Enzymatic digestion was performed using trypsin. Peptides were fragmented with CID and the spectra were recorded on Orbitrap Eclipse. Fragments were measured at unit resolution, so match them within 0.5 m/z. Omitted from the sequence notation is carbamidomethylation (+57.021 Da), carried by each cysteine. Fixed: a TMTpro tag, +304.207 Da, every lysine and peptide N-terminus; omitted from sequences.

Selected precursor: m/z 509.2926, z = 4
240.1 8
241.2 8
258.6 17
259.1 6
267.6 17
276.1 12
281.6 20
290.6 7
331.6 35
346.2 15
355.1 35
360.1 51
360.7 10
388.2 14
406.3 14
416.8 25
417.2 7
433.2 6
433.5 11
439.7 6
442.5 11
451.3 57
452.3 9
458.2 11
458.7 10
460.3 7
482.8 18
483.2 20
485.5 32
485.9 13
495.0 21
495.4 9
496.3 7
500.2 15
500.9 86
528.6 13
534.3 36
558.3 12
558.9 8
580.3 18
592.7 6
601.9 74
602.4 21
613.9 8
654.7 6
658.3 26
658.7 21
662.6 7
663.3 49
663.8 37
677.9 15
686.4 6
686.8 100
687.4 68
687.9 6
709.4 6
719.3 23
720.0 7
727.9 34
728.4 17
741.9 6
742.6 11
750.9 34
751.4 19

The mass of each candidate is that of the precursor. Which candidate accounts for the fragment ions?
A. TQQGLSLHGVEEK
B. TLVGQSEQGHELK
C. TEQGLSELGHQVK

(A)
b and y ions matched in the spectrum: 21 for A, 2 for B and 12 for C.

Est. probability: 99%
Peak assignments:
| m/z | ion |
|---|---|
| 451.3 | y1 |
| 580.3 | y2 |
| 290.6 | y2++ |
| 709.4 | y3 |
| 558.3 | y7++ |
| 601.9 | y8++ |
| 658.3 | y9++ |
| 686.8 | y10++ |
| 750.9 | y11++ |
| 406.3 | b1 |
| 534.3 | b2 |
| 719.3 | b4 |
| 460.3 | b6++ |
| 613.9 | b9++ |
| 663.3 | b10++ |
| 727.9 | b11++ |
| 741.9 | y11-H2O++ |
| 452.3 | y1 iso1 |